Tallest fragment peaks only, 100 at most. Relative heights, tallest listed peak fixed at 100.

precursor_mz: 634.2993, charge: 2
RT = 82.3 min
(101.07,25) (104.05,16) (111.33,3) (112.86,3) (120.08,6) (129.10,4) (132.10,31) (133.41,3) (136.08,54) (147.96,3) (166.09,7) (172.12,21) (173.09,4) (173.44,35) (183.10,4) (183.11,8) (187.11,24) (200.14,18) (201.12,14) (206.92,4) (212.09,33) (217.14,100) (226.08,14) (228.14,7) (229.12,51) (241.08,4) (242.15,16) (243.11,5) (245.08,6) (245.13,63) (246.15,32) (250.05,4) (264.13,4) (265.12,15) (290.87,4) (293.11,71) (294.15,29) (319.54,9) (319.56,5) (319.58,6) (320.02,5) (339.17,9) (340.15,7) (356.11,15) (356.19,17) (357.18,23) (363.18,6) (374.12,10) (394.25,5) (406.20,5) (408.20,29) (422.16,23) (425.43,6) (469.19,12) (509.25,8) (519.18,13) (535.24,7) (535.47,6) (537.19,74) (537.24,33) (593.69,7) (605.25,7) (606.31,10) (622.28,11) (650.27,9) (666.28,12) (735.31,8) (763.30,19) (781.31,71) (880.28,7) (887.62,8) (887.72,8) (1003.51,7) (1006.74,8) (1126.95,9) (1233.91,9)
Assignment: MLYEEDLQNL
Confidence: almost certain, 99%
Modifications: none
Formula: C55H86N12O20S
Error: +3.0 ppm
Species: Homo sapiens
Observed mass: 1266.584 Da
Assigned peaks: 101.07 immonium Q, 104.05 immonium M, 132.10 y1, 136.08 immonium Y, 217.14 a2, 228.14 y2-H2O, 229.12 y2-NH3, 242.15 int(LQ), 243.11 int(QN), 245.08 int(ED), 245.13 b2, 246.15 y2, 265.12 int(YE-CO), 293.11 int(YE), 356.11 int(EED-H2O), 356.19 y3-H2O, 357.18 y3-NH3, 374.12 int(EED), 406.20 int(LYE), 408.20 b3, 422.16 int(YEE), 509.25 a4, 535.24 int(LYEE), 537.19 int(YEED), 537.24 b4, 666.28 b5, 763.30 b6-H2O, 781.31 b6

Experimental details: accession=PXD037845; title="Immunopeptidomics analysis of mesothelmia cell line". Sample from Homo sapiens. The peptides were measured without protease digestion. Instrument = Orbitrap Fusion.